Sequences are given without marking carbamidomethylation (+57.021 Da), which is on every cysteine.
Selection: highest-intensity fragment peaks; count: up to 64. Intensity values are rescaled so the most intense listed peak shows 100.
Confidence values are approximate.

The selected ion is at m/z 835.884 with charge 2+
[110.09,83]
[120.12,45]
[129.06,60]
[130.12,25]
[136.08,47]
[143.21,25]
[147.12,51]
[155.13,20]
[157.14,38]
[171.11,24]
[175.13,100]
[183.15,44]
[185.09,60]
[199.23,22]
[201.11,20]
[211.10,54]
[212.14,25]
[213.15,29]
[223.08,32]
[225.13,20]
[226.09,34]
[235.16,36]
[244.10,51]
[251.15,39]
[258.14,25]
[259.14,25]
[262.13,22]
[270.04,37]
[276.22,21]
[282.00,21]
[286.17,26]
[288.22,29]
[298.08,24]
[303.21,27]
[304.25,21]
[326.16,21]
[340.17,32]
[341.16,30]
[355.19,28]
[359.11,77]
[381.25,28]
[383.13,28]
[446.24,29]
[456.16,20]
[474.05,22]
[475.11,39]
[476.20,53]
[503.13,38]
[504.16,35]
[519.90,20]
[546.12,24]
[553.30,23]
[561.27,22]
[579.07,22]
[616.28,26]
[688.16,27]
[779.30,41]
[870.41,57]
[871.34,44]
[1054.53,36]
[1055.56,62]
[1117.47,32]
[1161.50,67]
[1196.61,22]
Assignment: SSSFTPGDISMTTPDK
Chance of being right: 99%
Modified residues: none; Molecular formula: C70H111N17O28S; Calculated mass: 1669.7505 Da; Share of listed intensity explained: 24%; Species: Salmonella phage; Residues whose order the peaks leave open: S3-T5, P6-M11, P14-D15
Marked peaks: {"147.12": "y1 +K", "359.11": "y3 +PD", "561.27": "y5 +TT", "1161.50": "y11", "175.13": "b2 +SS", "129.06": "y1-18", "244.10": "b3-18", "262.13": "y2 or b3", "779.30": "y7 or b8", "120.12": "imm. F"}

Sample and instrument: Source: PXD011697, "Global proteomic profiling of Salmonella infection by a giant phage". Organism(s): Salmonella phage SPN3US. Conditions of this sample: material: cells; medium: M9CA medium with glucose. Proteins were subjected to digestion with trypsin. The instrument used was Orbitrap Fusion Lumos. Fragment tolerance: 0.5 m/z.